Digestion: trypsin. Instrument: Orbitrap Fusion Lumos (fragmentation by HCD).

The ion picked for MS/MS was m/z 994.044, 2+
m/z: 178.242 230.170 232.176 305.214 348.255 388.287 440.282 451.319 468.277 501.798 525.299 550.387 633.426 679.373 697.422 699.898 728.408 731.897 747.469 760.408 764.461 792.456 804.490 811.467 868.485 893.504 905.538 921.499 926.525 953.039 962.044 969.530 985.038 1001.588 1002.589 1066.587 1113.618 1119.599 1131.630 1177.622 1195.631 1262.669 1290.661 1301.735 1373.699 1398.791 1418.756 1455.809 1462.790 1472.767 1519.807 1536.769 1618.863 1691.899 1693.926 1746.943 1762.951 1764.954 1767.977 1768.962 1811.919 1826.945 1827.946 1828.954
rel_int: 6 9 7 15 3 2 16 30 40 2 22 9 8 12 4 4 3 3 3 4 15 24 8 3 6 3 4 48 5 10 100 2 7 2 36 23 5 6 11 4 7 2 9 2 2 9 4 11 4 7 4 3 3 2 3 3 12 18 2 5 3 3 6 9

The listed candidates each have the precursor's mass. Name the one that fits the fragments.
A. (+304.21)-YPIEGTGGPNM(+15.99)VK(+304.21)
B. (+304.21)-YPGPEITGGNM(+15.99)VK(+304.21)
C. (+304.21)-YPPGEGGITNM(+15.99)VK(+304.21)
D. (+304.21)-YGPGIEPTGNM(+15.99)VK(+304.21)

Option D. Matched b and y fragment ions: 9 for A, 11 for B, 9 for C and 20 for D.

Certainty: high
Ions assigned: 451.319 [y1], 550.387 [y2], 697.422 [y3], 811.467 [y4], 868.485 [y5], 969.530 [y6], 1066.587 [y7], 1195.631 [y8], 1462.790 [y11], 731.897 [y11++], 1519.807 [y12], 760.408 [y12++], 468.277 [b1], 525.299 [b2], 679.373 [b4], 792.456 [b5], 921.499 [b6], 1119.599 [b8], 1290.661 [b10], 1536.769 [b12], 633.426 [y3-CH4SO], 747.469 [y4-CH4SO], 804.490 [y5-CH4SO], 905.538 [y6-CH4SO], 1002.589 [y7-CH4SO], 1131.630 [y8-CH4SO], 1177.622 [y8-H2O], 1301.735 [y10-CH4SO], 1398.791 [y11-CH4SO], 699.898 [y11-CH4SO++], 1455.809 [y12-CH4SO], 728.408 [y12-CH4SO++], 1373.699 [b11-CH4SO], 1472.767 [b12-CH4SO], 440.282 [a1], 764.461 [a5], 893.504 [a6], 1262.669 [a10], 962.044 [precursor-CH4SO++], 985.038 [precursor-H2O++], 305.214 [cleaved tag]